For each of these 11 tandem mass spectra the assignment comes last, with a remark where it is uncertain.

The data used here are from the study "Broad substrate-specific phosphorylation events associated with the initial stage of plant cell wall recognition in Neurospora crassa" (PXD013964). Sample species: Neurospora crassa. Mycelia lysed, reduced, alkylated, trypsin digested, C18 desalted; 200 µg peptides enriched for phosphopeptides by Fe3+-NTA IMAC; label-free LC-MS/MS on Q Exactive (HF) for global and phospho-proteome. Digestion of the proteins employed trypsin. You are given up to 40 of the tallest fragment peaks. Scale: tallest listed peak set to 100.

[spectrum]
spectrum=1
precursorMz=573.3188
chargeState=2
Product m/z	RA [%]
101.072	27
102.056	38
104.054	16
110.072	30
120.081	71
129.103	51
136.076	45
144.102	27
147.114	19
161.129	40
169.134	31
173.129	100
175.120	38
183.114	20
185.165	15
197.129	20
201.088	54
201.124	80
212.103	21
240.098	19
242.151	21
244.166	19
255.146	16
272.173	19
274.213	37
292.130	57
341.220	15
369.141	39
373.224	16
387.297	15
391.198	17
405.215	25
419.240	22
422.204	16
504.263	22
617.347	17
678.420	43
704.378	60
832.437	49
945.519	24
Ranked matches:
#1 SLLQSLMTPR, probability 0.99
Elemental formula: C49H88N14O15S
Calculated monoisotopic mass: 1144.6274 Da
Bond coverage: 8 of 9
Source protein: O-methyltransferase (NCU02328, Q7S4T6)
Observed mass: 1144.623 Da
Peak assignments:
- 101.072: Imm-Q
- 104.054: Imm-M
- 173.129: a(2)+
- 175.120: y(1)+
- 183.114: b(2)-H2O+
- 201.124: b(2)+
- 255.146: y(2)-NH3+
- 272.173: y(2)+
- 373.224: y(3)+
- 504.263: y(4)+
- 617.347: y(5)+
- 704.378: y(6)+
- 832.437: y(7)+
- 945.519: y(8)+

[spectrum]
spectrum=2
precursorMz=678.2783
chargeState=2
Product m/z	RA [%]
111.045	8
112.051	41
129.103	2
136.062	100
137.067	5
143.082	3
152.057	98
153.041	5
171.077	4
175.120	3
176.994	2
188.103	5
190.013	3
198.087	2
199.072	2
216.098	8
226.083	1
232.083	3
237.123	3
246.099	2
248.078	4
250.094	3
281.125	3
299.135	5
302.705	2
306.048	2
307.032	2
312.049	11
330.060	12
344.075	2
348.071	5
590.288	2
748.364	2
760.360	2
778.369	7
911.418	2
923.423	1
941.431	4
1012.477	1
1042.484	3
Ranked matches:
#1 NTTYTSS[Phospho]TASSR, probability 0.20
#2 NTTYT[Phospho]SSTASSR, probability 0.20
#3 NTTYTSSTASS[Phospho]R, probability 0.15
#4 NTTYTSSTAS[Phospho]SR, probability 0.15
Same sequence; the site is what is uncertain.
Observed mass: 1354.542 Da
Peak assignments (first sequence):
- 175.120: y(1)+
- 188.103: a(2)+
- 198.087: b(2)-H2O+
- 199.072: b(2)-NH3+
- 216.098: b(2)+
- 299.135: b(3)-H2O+
- 590.288: y(6)-H3PO4+
- 778.369: y(8)-H3PO4+
- 941.431: y(9)-H3PO4+
- 1042.484: y(10)-H3PO4+

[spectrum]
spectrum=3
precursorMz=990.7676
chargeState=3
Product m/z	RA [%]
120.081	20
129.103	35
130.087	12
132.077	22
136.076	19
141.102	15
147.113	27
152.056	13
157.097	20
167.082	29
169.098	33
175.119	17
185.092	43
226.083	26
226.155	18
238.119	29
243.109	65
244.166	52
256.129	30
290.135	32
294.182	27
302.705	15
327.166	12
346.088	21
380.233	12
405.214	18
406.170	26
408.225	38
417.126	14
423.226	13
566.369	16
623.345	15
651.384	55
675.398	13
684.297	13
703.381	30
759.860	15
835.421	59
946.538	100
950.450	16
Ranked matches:
#1 EDSATTS[Phospho]PGSASPALPSAANQDPDSIEFK, probability 0.25
#2 EDS[Phospho]ATTSPGSASPALPSAANQDPDSIEFK, probability 0.20
#3 EDSATTSPGSAS[Phospho]PALPSAANQDPDSIEFK, probability 0.20
#4 EDSAT[Phospho]TSPGSASPALPSAANQDPDSIEFK, probability 0.10
Same sequence; the site is what is uncertain.
Observed mass: 2969.281 Da
Peak assignments (first sequence):
- 120.081: Imm-F
- 129.103: y(1)-H2O+
- 130.087: y(1)-NH3+
- 147.113: y(1)+
- 238.119: int(ASP-H2O)
- 256.129: int(ASP)
- 294.182: y(2)+
- 327.166: int(ASPA)
- 405.214: y(3)-H2O+
- 423.226: y(3)+
- 623.345: y(5)+
- 759.860: y(14)++
- 835.421: y(7)+
- 950.450: y(8)+

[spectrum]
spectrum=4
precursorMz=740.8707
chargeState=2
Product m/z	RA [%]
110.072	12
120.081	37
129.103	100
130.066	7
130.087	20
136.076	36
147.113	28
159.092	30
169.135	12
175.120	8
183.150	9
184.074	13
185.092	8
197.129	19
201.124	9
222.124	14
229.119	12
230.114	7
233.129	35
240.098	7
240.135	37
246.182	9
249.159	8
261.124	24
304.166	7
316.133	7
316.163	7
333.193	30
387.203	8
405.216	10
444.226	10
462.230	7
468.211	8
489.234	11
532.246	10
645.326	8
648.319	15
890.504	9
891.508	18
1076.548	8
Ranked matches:
#1 EKFTDLVWEWK, probability 0.90
Elemental formula: C72H101N15O19
Calculated monoisotopic mass: 1479.7398 Da
Bond coverage: 5 of 10
Source protein: Valine--tRNA ligase, mitochondrial (cyt-20, P28350)
Observed mass: 1479.727 Da
Peak assignments:
- 120.081: Imm-F
- 129.103: y(1)-H2O+
- 130.087: y(1)-NH3+
- 147.113: y(1)+
- 159.092: Imm-W
- 240.135: b(2)-H2O+
- 316.163: y(2)-NH3+
- 333.193: y(2)+
- 387.203: b(3)-H2O+
- 405.216: b(3)+
- 444.226: y(3)-H2O+
- 462.230: y(3)+
- 489.234: b(4)-NH3+
- 648.319: y(4)+
- 1076.548: y(8)+

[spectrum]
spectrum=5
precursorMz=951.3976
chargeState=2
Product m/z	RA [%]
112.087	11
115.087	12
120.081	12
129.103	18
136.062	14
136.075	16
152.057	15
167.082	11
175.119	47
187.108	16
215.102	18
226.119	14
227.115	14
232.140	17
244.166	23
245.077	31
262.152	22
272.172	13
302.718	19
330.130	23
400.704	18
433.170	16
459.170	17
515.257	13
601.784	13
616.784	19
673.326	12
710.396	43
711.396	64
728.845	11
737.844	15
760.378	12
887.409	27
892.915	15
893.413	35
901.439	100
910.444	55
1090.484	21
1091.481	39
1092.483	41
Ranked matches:
#1 DVDELPYGDERPSS[Phospho]SR, probability 0.50
#2 DVDELPYGDERPS[Phospho]SSR, probability 0.25
#3 DVDELPYGDERPSSS[Phospho]R, probability 0.15
Same sequence; the site is what is uncertain.
Source protein: Formin binding protein (NCU03062, Q7SD01)
Observed mass: 1900.781 Da
Peak assignments (first sequence):
- 112.087: Imm-R-NH3
- 136.075: Imm-Y
- 175.119: y(1)+
- 187.108: a(2)+
- 215.102: b(2)+
- 262.152: y(2)+
- 330.130: b(3)+
- 433.170: int(PYGD)
- 459.170: b(4)+
- 515.257: y(5)-H3PO4+
- 616.784: y(11)-H3PO4++
- 673.326: y(12)-H3PO4++
- 737.844: y(13)-H3PO4++

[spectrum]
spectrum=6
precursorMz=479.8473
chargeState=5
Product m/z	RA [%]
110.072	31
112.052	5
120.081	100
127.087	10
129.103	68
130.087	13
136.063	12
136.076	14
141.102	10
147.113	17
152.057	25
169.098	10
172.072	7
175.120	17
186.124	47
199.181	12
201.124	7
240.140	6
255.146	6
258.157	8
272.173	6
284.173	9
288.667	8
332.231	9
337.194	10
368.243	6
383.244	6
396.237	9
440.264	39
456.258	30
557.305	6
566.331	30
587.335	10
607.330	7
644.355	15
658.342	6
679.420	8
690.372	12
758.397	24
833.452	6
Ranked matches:
#1 NVARPPGPPPTT[Phospho]PTKNPHPSPR, probability 0.45
#2 NVARPPGPPPTTPT[Phospho]KNPHPSPR, probability 0.10
Same sequence; the site is what is uncertain.
Observed mass: 2394.200 Da
Peak assignments (first sequence):
- 110.072: Imm-H
- 175.120: y(1)+
- 186.124: a(2)+
- 255.146: y(2)-NH3+
- 272.173: y(2)+
- 456.258: y(4)+
- 607.330: y(11)-H3PO4++
- 690.372: y(6)+

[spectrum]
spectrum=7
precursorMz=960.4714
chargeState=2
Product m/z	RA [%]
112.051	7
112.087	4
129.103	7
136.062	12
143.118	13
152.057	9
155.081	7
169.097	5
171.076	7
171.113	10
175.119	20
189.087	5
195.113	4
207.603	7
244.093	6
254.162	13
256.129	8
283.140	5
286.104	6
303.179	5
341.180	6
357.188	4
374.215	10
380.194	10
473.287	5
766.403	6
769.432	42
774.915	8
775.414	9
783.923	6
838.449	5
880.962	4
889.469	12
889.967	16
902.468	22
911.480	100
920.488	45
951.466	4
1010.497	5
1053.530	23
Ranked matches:
#1 ATTPGLTGRES[Phospho]PQAVAGAR, probability 0.75
#2 ATT[Phospho]PGLTGRESPQAVAGAR, probability 0.05
Same sequence; the site is what is uncertain.
Source protein: Karyogamy protein (NCU08600, Q7SDG2)
Observed mass: 1918.928 Da
Peak assignments (first sequence):
- 112.087: Imm-R-NH3
- 143.118: int(GL-CO)
- 155.081: b(2)-H2O+
- 171.113: int(GL)
- 175.119: y(1)+
- 256.129: b(3)-H2O+
- 303.179: y(3)+
- 357.188: y(4)-NH3+
- 374.215: y(4)+
- 473.287: y(5)+
- 769.432: y(8)+
- 774.915: y(16)-H3PO4++
- 775.414: y(16)-H3PO4++ M+1
- 838.449: b(9)-NH3+
- 911.480: prec-H3PO4++
- 951.466: prec-H2O++
- 1053.530: b(11)-H3PO4+

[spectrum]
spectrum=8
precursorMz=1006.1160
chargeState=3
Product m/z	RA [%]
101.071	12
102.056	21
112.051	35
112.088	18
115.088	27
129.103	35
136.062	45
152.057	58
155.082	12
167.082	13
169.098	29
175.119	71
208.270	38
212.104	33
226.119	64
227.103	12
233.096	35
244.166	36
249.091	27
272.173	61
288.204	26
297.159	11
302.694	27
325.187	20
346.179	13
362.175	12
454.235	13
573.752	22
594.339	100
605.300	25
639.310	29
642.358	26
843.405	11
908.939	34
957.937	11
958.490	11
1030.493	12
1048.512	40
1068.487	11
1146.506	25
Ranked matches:
#1 TM[Oxidation]ILTNSNDPEPQVENAPNSSS[Phospho]PPQPR, probability 0.40
#2 TM[Oxidation]ILTNSNDPEPQVENAPNSS[Phospho]SPPQPR, probability 0.10
#3 TM[Oxidation]ILTNSNDPEPQVENAPNS[Phospho]SSPPQPR, probability 0.05
Same sequence; the site is what is uncertain.
Observed mass: 3015.326 Da
Peak assignments (first sequence):
- 101.071: Imm-Q
- 102.056: Imm-E
- 112.088: Imm-R-NH3
- 175.119: y(1)+
- 249.091: b(2)+
- 272.173: y(2)+
- 325.187: int(PQV)
- 362.175: b(3)+
- 573.752: y(10)++
- 594.339: y(5)+
- 639.310: int(PQVENA)
- 1048.512: y(10)-H3PO4+
- 1146.506: y(10)+

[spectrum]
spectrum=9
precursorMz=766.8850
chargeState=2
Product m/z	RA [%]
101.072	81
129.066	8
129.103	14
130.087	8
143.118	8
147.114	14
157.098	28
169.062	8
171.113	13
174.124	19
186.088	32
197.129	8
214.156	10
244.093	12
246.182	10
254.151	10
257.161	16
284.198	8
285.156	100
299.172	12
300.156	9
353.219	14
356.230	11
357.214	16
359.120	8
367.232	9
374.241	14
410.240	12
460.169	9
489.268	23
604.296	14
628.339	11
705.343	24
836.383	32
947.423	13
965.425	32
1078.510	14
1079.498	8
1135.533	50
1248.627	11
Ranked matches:
#1 VGQLGLEMTDDQVK, probability 0.99
Elemental formula: C64H109N17O24S
Calculated monoisotopic mass: 1531.7552 Da
Bond coverage: 12 of 13
Source protein: homocitrate synthase (lys-5, V5IKX8)
Observed mass: 1531.755 Da
Peak assignments:
- 101.072: Imm-Q
- 129.103: a(2)+
- 130.087: y(1)-NH3+
- 143.118: int(LG-CO)
- 147.114: y(1)+
- 157.098: b(2)+
- 171.113: int(LG)
- 186.088: int(GQ)
- 244.093: int(DQ)
- 246.182: y(2)+
- 257.161: a(3)+
- 284.198: int(LGL)
- 285.156: b(3)+
- 299.172: int(GQL)
- 300.156: int(GLE)
- 356.230: y(3)-H2O+
- 357.214: y(3)-NH3+
- 359.120: int(DDQ)
- 374.241: y(3)+
- 460.169: int(TDDQ)
- 489.268: y(4)+
- 604.296: y(5)+
- 705.343: y(6)+
- 836.383: y(7)+
- 947.423: y(8)-H2O+
- 965.425: y(8)+
- 1078.510: y(9)+
- 1135.533: y(10)+
- 1248.627: y(11)+

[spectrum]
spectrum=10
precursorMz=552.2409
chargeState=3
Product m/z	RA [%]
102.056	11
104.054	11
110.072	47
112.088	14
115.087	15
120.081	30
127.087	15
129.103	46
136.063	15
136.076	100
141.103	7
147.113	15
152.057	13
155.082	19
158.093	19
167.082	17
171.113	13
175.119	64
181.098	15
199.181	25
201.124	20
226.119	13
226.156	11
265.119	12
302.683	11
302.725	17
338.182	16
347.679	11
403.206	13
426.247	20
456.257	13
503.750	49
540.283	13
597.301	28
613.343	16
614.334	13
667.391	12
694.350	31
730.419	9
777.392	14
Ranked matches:
#1 VEYEEGGT[Phospho]PPLGNGR, probability 0.55
Observed mass: 1653.701 Da
Peak assignments:
- 102.056: Imm-E
- 112.088: Imm-R-NH3
- 136.076: Imm-Y
- 158.093: y(1)-NH3+
- 175.119: y(1)+
- 201.124: a(2)+
- 403.206: y(4)+
- 613.343: y(6)+

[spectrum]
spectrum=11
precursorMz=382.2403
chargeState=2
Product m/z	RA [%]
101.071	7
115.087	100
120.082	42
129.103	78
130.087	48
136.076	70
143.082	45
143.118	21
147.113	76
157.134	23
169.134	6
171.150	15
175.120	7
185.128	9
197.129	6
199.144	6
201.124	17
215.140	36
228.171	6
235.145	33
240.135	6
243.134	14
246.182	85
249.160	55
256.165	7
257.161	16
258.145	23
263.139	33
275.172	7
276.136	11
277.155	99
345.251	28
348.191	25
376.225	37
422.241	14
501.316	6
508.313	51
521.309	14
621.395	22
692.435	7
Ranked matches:
#1 AALYVVK, probability 0.99
Elemental formula: C37H62N8O9
Calculated monoisotopic mass: 762.4640 Da
Bond coverage: 6 of 6
Source protein: Cysteine synthase 1 (cys-17, Q7RYW6)
Observed mass: 762.466 Da
Peak assignments:
- 115.087: a(2)+
- 129.103: y(1)-H2O+
- 130.087: y(1)-NH3+
- 136.076: Imm-Y
- 143.082: b(2)+
- 147.113: y(1)+
- 157.134: int(AL-CO)
- 171.150: int(VV-CO)
- 185.128: int(AL)
- 199.144: int(VV)
- 228.171: a(3)+
- 235.145: int(YV-CO)
- 246.182: y(2)+
- 249.160: int(LY-CO)
- 256.165: b(3)+
- 263.139: int(YV)
- 277.155: int(LY)
- 345.251: y(3)+
- 348.191: int(ALY)
- 376.225: int(LYV)
- 508.313: y(4)+
- 621.395: y(5)+
- 692.435: y(6)+